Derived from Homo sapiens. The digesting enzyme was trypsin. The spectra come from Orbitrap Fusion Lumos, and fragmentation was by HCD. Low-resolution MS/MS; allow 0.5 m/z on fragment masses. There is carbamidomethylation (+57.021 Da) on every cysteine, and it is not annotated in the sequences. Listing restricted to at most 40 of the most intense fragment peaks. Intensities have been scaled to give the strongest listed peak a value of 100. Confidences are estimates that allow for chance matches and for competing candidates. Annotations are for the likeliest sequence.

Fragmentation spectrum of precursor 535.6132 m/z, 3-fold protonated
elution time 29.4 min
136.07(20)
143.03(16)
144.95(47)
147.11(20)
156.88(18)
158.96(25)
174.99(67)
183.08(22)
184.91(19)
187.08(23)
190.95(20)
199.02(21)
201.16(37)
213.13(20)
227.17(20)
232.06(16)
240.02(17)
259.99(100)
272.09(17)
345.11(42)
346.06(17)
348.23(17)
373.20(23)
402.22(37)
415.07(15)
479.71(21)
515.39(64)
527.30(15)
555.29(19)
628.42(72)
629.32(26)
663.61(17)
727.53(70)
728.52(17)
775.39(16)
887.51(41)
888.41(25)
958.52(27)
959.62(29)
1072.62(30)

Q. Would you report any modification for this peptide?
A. Nope.

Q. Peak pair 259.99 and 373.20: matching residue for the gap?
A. The two peaks differ by 113.21; this matches leucine or isoleucine (L/I), residue mass 113.08.

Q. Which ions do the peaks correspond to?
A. b2 at 144.95, y1 at 174.99, b4(2+) at 187.08, a3 at 232.06, b3 at 259.99, a4 at 345.11, b4 at 373.20, y3 at 402.22, y8(2+) at 479.71, y4 at 515.39, y5 at 628.42, y5 isotope at 629.32, y6 at 727.53, y6 isotope at 728.52, y7 at 887.51, y7 isotope at 888.41, y8 at 958.52, y9 at 1072.62

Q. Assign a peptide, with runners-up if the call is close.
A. SGDICNACVLLVKR 0.99

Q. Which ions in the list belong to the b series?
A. b2, b3 and b4.

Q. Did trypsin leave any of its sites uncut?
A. Missed cleavage count: 1; located after K13.

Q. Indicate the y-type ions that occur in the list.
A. y1, y3, y4, y5, y6, y7, y8 and y9.

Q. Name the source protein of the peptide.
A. SIN3-HDAC complex-associated factor (SINHCAF, Q9NP50), residues 49 to 62.